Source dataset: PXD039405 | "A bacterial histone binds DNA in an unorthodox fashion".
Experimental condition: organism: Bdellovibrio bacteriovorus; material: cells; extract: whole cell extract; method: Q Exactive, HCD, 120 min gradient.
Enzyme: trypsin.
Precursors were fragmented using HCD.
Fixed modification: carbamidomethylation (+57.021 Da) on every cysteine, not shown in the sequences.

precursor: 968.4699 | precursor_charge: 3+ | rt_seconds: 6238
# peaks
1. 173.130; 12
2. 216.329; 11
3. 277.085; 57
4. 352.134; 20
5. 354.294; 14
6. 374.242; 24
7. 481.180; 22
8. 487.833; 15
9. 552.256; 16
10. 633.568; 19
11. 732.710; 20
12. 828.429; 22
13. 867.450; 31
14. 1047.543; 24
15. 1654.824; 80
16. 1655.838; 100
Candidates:
1. GFM[Oxidation]EVETPTLQPVYGGAAATPFTTHHK: low, 60%
2. something else: low, 40%
Peak assignments:
- y7+, 867.450
- y16+, 1654.824
- y20++, 1047.543
- b3+, 352.134
- b4+, 481.180
- y16+ iso1, 1655.838